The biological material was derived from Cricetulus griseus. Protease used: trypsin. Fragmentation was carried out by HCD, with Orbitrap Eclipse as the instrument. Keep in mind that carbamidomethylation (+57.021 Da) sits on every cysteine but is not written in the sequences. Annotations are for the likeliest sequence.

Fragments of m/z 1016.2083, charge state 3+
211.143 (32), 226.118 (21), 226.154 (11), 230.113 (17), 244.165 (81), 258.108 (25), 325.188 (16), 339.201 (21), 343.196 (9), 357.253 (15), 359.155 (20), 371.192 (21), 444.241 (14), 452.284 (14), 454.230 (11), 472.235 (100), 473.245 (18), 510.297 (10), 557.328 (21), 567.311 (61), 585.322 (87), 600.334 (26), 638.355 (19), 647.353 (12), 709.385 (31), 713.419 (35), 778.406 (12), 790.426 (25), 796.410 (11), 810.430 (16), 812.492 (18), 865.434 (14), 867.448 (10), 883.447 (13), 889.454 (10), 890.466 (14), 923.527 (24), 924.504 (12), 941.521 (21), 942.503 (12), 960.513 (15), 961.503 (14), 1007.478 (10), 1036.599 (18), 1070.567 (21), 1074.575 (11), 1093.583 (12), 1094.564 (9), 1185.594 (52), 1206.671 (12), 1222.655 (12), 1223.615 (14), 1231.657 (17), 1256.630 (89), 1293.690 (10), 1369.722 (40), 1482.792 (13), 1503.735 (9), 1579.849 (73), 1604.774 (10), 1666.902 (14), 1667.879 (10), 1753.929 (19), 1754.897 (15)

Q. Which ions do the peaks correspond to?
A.
244.17 y2 +PK
357.25 y3 +L
600.33 y5 +QD
713.42 y6 +L
812.49 y7 +V
941.52 y8 +E
1070.57 y9 +E
1185.59 y10 +D
1256.63 y11 +A
1369.72 y12 +I
1482.79 y13 +L
1579.85 y14 +P
790.43 y14 2+
1666.90 y15 +S
1753.93 y16 +S
1231.66 y23 2+
343.20 b3 +ITQ
472.24 b4 +E
585.32 b5 +I
810.43 b7 +PQ
923.53 b8 +L
1036.60 b9 +L
1222.66 b11 +DA
1293.69 b12 +A
226.15 y2-H2O
924.50 y8-NH3
325.19 b3-H2O
454.23 b4-H2O
567.31 b5-H2O
444.24 a4
557.33 a5
211.14 int(IP)
226.12 int(PQ)
230.11 int(TQ)
258.11 int(QE)
339.20 int(IPQ)
359.16 int(TQE)
371.19 int(QEI)
452.28 int(IPQL)

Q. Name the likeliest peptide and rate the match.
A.
#1 ITQEIPQLLDAASSPLIADEEVLQDLPK (0.99)